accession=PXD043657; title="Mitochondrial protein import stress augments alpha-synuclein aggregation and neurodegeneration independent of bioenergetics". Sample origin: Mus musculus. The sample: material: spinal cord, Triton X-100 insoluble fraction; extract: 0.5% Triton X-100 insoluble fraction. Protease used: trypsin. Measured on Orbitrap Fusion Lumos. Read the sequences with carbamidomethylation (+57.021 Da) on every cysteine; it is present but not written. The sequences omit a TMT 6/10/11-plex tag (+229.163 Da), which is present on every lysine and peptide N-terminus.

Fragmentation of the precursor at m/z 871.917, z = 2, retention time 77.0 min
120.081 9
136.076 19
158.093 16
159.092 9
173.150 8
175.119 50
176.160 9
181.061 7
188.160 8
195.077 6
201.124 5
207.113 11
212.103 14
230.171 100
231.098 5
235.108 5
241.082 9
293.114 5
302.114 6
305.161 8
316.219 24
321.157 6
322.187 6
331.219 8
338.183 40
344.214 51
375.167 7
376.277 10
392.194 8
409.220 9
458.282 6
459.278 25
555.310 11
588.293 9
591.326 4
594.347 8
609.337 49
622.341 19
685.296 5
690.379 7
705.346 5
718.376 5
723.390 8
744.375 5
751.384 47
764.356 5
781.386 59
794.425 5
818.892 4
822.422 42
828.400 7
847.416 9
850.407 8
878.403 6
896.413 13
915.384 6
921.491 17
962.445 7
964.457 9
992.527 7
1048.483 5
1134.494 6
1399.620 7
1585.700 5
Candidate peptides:
1. NPNYEN[Deamidated]GDSLSFR (99%)
Modified residues: deamidation on N6 | Calculated monoisotopic mass: 1741.8110 Da | Share of listed intensity explained: 59% | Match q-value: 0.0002 | Source protein: TBC1 domain family, member 19 (Tbc1d19, Q8VDV7) | Protein's organism: Mus musculus | Order not fixed by the main ion series: P2-N3, G7-D8, S9-L10
Labelled peaks: 120.081 imm(F), 136.076 imm(Y), 158.093 y1-NH3, 175.119 y1, 201.124 int. SL, 207.113 int. SF-CO, 212.103 int. PN, 230.171 cleaved tag, 235.108 int. SF, 293.114 int. YE, 305.161 y2-NH3, 316.219 a1, 322.187 y2, 344.214 b1, 375.167 int. PNY, 392.194 y3-NH3, 409.220 y3, 555.310 b3, 591.326 y5-H2O, 609.337 y5, 690.379 a4, 718.376 b4, 764.356 y7-NH3, 781.386 y7, 847.416 b5, 878.403 y8-H2O, 896.413 y8, 962.445 b6, 1134.494 b8, 1399.620 y12